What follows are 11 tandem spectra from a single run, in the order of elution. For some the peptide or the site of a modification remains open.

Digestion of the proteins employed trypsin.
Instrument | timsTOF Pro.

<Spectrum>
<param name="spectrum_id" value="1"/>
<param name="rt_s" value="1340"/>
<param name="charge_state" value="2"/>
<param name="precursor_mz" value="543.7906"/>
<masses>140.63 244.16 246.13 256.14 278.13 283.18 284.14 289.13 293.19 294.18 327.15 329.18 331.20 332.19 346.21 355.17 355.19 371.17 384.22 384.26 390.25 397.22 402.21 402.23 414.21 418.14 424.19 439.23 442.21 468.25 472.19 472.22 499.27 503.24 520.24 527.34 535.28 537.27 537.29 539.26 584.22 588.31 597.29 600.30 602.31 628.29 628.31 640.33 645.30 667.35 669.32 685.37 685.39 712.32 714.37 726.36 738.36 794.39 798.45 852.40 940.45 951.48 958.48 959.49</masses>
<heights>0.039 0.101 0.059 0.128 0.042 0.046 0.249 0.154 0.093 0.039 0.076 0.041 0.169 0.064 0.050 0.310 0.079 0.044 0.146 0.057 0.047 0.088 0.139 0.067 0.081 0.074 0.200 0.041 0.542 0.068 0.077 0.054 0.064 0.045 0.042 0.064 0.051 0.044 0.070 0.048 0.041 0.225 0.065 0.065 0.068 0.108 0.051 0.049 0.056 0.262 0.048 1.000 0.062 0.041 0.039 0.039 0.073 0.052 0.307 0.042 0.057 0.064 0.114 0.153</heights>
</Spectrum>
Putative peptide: KC(+57.02)LPWASPK
Confidence: 0.99
Precursor mass error: -2.3 ppm; Order not fixed by the main ion series: none
Fragment annotation: y_2 (244.16), b_2 (289.13), y_3 (331.20), int(PWA) (355.17), int(C(+57.02)LP) (371.17), y_4-H2O (384.22), int(LPW) (397.22), b_3 (402.21), y_4 (402.23), int(PWAS) (442.21), int(LPWA) (468.25), b_4 (499.27), precursor-NH3++ (535.28), int(PWASP) (539.26), y_5 (588.31), y_6-H2O (667.35), y_6 (685.37), y_7 (798.45), b_8 (940.45), y_8 (958.48)

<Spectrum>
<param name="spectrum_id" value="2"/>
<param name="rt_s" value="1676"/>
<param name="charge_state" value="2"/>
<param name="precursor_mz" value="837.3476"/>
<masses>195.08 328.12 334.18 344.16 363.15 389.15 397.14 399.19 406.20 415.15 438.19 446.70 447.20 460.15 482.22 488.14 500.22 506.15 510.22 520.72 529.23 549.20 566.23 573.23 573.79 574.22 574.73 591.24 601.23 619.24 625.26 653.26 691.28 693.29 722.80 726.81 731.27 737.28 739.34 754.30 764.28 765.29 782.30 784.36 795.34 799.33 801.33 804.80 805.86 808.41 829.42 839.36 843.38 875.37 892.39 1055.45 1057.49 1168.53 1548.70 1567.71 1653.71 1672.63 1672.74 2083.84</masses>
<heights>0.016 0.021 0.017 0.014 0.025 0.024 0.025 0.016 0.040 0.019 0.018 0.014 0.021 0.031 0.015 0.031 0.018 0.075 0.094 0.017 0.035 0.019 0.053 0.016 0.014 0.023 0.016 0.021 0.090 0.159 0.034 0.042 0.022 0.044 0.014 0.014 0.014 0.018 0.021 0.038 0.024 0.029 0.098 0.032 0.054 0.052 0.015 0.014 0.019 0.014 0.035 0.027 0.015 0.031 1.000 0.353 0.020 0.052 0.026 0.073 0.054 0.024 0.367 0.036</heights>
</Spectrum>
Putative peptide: ETDC(+57.02)LYPTQC(+57.02)GSSR
Confidence: 0.90
Precursor mass error: -0.9 ppm; Order not fixed by the main ion series: E1-C4, T8-Q9, G11-R14
Fragment annotation: b_3-H2O (328.12), int(DC(+57.02)L) (389.15), y_4 (406.20), y_8-NH3++ (438.19), y_8++ (446.70), b_4-H2O (488.14), b_4 (506.15), y_5-NH3 (549.20), y_5 (566.23), a_5 (591.24), b_5-H2O (601.23), b_5 (619.24), a_6 (754.30), b_6-H2O (764.28), b_6 (782.30), y_7 (795.34), y_8-NH3 (875.37), y_8 (892.39), y_9 (1055.45), y_10 (1168.53)

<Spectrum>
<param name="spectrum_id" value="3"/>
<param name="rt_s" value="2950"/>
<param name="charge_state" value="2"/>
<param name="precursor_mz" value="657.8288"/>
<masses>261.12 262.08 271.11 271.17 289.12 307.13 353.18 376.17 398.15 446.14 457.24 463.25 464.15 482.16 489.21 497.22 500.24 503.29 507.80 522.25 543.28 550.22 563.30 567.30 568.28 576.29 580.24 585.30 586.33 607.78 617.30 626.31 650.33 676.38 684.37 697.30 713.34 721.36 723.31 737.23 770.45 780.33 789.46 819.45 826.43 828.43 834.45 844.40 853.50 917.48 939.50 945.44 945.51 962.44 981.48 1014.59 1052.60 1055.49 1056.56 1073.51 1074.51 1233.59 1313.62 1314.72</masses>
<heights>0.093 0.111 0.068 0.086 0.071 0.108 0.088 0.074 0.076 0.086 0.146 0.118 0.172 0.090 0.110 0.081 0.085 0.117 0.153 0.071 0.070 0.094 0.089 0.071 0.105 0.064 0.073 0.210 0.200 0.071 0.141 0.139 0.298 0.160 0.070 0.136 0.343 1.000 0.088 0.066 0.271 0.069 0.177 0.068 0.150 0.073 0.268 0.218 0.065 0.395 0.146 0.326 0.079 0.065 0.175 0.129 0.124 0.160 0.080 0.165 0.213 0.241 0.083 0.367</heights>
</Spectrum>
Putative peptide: GALGATC(+57.02)VQYFK
Confidence: 0.99
Precursor mass error: -0.6 ppm; Order not fixed by the main ion series: G1-L3, G4-A5, Y10-K12
Fragment annotation: y_3 (457.24), y_8-NH3++ (500.24), y_4-NH3 (568.28), y_4 (585.30), y_5 (684.37), y_6 (844.40), y_7 (945.44), y_9-H2O (1055.49), y_9 (1073.51), y_9 isotope (1074.51)

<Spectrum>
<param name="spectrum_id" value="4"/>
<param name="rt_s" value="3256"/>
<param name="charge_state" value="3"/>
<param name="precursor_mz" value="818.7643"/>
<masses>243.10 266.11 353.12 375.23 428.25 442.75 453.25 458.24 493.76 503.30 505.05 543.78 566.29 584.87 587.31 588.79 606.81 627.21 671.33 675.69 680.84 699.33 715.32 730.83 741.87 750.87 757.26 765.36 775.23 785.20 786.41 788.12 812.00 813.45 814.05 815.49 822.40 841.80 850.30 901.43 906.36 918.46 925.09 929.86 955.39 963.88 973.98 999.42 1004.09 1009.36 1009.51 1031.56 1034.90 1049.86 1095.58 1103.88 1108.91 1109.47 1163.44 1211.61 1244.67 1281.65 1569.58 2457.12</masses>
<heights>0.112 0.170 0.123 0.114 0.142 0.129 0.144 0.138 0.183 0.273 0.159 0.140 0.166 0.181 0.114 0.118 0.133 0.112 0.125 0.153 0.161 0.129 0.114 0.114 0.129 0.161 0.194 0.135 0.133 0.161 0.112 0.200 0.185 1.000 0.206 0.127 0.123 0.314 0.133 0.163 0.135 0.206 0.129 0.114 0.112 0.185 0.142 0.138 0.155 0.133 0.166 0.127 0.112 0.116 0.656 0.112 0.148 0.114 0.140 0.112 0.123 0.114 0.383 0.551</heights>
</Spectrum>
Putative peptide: YKEALLGNAAAAADPNAPNVQVTR
Confidence: 0.90
Precursor mass error: +1.9 ppm; Order not fixed by the main ion series: Y1-A10, P15-N16, P18-V20, V22-R24
Fragment annotation: y_3 (375.23), int(VQVT) (428.25), y_8++ (442.75), y_4 (503.30), b_12++ (587.31), b_14-H2O++ (671.33), y_7 (813.45), b_19-NH3++ (918.46), b_10 (1031.56), y_10 (1095.58), b_13 (1244.67), y_12 (1281.65)

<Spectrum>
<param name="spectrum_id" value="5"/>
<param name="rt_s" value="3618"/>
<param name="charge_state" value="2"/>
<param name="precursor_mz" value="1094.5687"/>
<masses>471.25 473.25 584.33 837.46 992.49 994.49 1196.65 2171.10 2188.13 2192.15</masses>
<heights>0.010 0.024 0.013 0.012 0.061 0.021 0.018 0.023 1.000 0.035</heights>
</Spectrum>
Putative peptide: VLEEIVTAGNAVPGDHLPSNR
Confidence: 0.60
Fragment annotation: b_4 (471.25), y_4 (473.25), b_5 (584.33), b_8-H2O (837.46), y_9 (992.49), b_12 (1196.65), precursor (2188.13)

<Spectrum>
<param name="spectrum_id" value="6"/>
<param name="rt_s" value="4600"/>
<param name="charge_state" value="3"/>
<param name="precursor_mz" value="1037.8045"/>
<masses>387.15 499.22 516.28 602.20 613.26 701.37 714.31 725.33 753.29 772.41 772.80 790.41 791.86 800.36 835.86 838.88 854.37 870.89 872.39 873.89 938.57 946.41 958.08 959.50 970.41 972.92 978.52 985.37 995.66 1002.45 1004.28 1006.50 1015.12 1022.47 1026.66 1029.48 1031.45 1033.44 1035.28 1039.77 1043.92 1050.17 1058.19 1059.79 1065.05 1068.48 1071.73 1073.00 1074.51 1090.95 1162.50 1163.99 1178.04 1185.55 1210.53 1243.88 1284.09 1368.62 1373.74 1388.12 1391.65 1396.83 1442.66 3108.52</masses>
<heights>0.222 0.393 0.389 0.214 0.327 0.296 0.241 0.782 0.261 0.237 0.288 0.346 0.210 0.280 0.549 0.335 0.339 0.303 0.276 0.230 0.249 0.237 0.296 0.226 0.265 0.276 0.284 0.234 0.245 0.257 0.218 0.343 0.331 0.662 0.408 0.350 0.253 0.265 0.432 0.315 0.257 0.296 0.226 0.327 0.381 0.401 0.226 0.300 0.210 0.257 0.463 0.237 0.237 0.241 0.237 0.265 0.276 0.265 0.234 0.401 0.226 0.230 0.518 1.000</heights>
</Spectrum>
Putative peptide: VIQSSFQSQGTM(+15.99)QC(+57.02)AAGFVVDELNYC(+57.02)R
Confidence: 0.60
Fragment annotation: y_5 (725.33), b_7-H2O (772.41), b_7 (790.41), y_6 (854.37), y_8 (1068.48), y_12 (1442.66)

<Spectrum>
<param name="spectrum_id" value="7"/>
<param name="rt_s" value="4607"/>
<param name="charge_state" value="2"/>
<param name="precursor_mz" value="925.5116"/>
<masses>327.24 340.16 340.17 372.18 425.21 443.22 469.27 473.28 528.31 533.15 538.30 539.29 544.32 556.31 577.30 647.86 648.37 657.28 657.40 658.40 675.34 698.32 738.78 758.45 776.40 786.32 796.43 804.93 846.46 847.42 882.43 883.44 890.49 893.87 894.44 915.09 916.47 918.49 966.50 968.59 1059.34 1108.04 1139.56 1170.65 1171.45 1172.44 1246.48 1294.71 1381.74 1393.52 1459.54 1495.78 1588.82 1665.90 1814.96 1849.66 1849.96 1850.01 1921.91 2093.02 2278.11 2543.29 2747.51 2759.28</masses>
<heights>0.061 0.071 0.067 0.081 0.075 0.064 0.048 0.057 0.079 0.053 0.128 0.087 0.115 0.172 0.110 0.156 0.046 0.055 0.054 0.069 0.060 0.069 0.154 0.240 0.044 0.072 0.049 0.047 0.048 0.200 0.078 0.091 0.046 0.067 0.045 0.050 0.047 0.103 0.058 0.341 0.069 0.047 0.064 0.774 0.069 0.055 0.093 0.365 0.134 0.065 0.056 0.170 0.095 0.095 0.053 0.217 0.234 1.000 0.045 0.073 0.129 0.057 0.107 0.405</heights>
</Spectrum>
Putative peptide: ALGLNSPNDPITLANIAR
Confidence: 0.99
Precursor mass error: +1.6 ppm; Order not fixed by the main ion series: A1-L2, P7-D9, P10-I11, N15-R18
Fragment annotation: int(GLNS) (372.18), b_5 (469.27), y_4 (473.28), a_6 (528.31), b_6-H2O (538.30), b_6-NH3 (539.29), y_5 (544.32), b_6 (556.31), y_12++ (647.86), y_6 (657.40), y_7 (758.45), y_15-NH3++ (796.43), y_15++ (804.93), b_9 (882.43), y_9 (968.59), y_12 (1294.71), y_13 (1381.74), y_14 (1495.78), y_16 (1665.90), precursor (1850.01)

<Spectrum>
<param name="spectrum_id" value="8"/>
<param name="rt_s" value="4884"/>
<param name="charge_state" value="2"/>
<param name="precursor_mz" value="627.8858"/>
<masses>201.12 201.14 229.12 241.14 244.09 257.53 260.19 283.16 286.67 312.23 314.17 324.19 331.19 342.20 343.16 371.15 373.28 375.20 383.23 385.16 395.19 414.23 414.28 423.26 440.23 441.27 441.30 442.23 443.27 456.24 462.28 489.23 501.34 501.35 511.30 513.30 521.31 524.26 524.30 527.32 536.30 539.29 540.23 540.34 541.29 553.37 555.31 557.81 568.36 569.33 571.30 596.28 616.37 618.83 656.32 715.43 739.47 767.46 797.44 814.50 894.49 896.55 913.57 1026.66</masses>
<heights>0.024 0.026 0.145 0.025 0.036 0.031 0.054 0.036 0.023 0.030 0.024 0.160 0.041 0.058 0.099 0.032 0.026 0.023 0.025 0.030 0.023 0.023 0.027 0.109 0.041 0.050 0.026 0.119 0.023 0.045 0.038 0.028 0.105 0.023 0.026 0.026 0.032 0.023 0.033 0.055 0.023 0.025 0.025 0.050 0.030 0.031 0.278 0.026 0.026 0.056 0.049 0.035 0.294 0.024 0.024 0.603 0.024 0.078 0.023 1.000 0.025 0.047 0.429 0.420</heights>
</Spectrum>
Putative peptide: EVLVVVDQLLK
Confidence: 0.99
Precursor mass error: -1.9 ppm; Order not fixed by the main ion series: E1-V2, L10-K11
Fragment annotation: a_2 (201.12), b_2 (229.12), int(DQ) (244.09), y_2 (260.19), int(VLV) (312.23), int(VVD) (314.17), b_3-H2O (324.19), b_3 (342.20), int(VDQ) (343.16), y_3 (373.28), b_4-H2O (423.26), b_4 (441.27), int(VVDQ) (442.23), int(VDQL) (456.24), y_4 (501.34), b_5 (540.34), y_5 (616.37), y_6 (715.43), y_7 (814.50), y_8-NH3 (896.55), y_8 (913.57), y_9 (1026.66)

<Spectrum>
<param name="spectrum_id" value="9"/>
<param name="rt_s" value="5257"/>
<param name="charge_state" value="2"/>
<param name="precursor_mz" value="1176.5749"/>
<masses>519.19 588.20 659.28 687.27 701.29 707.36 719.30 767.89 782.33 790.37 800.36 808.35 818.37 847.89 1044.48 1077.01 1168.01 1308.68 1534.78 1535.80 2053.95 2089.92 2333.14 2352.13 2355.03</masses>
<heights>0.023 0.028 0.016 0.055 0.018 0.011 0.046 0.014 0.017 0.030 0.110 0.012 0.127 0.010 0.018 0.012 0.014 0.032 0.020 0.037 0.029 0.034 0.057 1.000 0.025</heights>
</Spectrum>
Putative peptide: ISVSGC(+57.02)DVPEPSVEFFEGVGLK
Confidence: 0.60
Fragment annotation: b_7-H2O (701.29), b_7 (719.30), y_14++ (767.89), a_8 (790.37), b_8-H2O (800.36), b_8 (818.37), b_10 (1044.48), y_12 (1308.68), y_14 (1534.78), precursor (2352.13)

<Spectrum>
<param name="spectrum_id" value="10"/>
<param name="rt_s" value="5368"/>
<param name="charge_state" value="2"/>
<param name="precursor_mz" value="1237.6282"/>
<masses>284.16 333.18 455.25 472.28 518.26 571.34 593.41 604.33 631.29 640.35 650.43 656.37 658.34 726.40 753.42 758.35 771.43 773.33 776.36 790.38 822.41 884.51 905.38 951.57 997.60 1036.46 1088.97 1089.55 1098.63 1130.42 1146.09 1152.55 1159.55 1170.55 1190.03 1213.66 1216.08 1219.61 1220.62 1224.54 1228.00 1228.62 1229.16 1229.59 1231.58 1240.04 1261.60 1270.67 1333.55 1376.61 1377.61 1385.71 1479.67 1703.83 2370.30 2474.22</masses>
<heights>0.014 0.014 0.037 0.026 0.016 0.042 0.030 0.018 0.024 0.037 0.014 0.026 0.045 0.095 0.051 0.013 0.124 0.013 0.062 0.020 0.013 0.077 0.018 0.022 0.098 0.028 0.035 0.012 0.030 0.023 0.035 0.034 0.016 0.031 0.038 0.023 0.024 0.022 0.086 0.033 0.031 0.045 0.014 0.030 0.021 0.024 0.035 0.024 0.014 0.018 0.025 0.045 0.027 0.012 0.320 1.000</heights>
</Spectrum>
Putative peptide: EGSASLLILLTDGDPTTGETNLEK
Confidence: 0.90
Precursor mass error: -0.7 ppm; Order not fixed by the main ion series: E1-L7, P15-T17, G18-E19, T20-K24
Fragment annotation: y_5 (604.33), y_12++ (631.29), b_7 (658.34), b_8-H2O (753.42), b_8 (771.43), y_7 (790.38), b_9 (884.51), b_10 (997.60), y_10 (1089.55), b_11 (1098.63), b_12 (1213.66), precursor-H2O++ (1228.62), y_12 (1261.60), b_13 (1270.67), y_13 (1376.61), y_13 isotope (1377.61), b_14 (1385.71), y_16 (1703.83)

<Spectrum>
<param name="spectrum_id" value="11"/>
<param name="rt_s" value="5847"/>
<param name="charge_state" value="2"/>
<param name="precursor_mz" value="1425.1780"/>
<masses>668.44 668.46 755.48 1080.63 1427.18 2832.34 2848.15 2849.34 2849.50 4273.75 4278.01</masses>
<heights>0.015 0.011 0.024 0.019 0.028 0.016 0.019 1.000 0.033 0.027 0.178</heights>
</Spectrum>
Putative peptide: DM(+15.99)DSFISAVEQAEESNPDLSPLALVR
Confidence: 0.60
Fragment annotation: y_6 (668.44), y_7 (755.48), y_10 (1080.63), precursor (2849.34)